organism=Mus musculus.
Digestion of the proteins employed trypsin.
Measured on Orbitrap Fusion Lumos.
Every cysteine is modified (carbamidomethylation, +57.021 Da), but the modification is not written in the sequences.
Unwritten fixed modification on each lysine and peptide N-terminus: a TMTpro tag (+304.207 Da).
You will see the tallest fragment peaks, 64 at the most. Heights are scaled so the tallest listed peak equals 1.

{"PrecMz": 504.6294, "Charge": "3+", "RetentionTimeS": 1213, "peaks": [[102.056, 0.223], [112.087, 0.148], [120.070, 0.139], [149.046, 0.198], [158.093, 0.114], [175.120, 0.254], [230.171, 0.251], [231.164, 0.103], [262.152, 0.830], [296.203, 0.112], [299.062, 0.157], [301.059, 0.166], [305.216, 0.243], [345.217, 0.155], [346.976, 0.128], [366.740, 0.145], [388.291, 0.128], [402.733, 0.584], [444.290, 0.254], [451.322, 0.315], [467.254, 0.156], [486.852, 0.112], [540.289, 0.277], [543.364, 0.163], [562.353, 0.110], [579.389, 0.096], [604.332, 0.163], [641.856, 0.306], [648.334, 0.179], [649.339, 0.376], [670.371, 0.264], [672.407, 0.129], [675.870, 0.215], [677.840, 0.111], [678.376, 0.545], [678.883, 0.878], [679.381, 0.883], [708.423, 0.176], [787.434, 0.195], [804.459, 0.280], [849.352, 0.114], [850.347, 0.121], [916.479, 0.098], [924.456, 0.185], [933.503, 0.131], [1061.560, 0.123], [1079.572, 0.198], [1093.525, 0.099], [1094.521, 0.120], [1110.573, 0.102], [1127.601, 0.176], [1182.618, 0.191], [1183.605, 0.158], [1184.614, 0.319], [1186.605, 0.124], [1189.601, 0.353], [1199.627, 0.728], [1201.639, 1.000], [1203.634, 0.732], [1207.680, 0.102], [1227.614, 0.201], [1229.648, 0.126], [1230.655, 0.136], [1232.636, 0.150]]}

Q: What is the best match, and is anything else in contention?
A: RVEDEQK
Conf.: 99%

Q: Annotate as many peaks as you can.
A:
y1	451.322
y2	579.389
y3	708.423
b1++	231.164
b3++	345.217
b4	804.459
b4++	402.733
b5	933.503
b5++	467.254
b6	1061.560
y2-NH3	562.353
b2-NH3	543.364
b3-NH3	672.407
b4-NH3	787.434
b5-NH3	916.479
immonium E	102.056
immonium R-NH3	112.087
intact tag	305.216

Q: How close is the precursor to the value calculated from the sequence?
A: theoretical_mz=504.6273; error=+4.2 ppm.